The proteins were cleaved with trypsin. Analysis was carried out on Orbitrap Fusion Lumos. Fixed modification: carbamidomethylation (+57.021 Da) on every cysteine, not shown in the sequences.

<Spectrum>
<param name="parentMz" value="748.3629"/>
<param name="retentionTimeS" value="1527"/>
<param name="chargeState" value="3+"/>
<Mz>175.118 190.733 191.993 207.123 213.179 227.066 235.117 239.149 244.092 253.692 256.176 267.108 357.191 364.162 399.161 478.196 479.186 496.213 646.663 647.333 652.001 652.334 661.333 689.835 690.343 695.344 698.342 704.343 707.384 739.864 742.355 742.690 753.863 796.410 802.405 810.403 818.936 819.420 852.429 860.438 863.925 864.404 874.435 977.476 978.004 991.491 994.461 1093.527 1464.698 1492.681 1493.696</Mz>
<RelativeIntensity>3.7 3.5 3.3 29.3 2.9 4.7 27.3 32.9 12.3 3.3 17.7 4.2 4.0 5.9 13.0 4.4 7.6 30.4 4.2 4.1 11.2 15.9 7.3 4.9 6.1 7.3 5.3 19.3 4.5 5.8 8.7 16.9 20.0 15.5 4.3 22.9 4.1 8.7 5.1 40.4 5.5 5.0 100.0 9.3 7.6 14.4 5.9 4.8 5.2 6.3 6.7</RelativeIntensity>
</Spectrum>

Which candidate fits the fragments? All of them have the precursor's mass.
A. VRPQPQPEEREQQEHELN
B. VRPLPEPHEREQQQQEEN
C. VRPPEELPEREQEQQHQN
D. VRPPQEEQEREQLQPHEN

Answer: D

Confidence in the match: 0.99
Ion assignments: internal PH-CO (207.12); internal PH (235.12); b2-NH3 (239.15); y2-H2O (244.09); b2 (256.18); internal HE (267.11); internal PHE (364.16); y3 (399.16); y4-H2O (478.20); y4-NH3 (479.19); y4 (496.21); b11++ (689.84); b6-NH3 (690.34); y11++ (704.34); b6 (707.38); precursor-H2O+++ (742.36); precursor-NH3+++ (742.69); b12++ (753.86); b13++ (810.40); b14++ (874.44); b16++ (991.49); y8 (994.46); b9 (1093.53)